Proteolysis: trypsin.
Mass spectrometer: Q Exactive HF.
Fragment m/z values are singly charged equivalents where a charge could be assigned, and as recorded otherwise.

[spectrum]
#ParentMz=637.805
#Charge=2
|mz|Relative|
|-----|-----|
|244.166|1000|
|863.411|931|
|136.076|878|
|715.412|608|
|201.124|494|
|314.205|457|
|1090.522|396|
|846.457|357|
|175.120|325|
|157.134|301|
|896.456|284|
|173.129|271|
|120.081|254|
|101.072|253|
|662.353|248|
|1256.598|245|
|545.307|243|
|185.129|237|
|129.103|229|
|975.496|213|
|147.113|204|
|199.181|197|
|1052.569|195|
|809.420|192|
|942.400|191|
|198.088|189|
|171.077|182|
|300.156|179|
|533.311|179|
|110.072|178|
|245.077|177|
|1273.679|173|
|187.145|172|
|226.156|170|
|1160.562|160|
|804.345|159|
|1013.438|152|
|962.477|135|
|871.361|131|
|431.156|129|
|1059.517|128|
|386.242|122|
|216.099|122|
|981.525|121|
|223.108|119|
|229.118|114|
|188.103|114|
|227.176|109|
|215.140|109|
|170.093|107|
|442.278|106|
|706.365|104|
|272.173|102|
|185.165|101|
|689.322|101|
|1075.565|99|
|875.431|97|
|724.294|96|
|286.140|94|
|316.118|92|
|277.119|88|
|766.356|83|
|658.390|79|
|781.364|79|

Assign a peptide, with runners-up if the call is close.
- QSYSFEFAAPK - 0.99

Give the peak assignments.
a1	101.072
F immonium	120.081
y1-H2O	129.103
Y immonium	136.076
y1	147.113
a2	188.103
b2-H2O	198.088
b2	216.099
y2-H2O	226.156
y2	244.166
y4	386.242
y5	533.311
y6	662.353
b6-H2O	724.294
y7	809.420
b7-H2O	871.361
y8	896.456
b8-H2O	942.400
b9-H2O	1013.438
y9	1059.517

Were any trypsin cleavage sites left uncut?
Zero.

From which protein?
Methylenetetrahydrofolate reductase (metF, A0ABY3Z870), residues 25 to 35.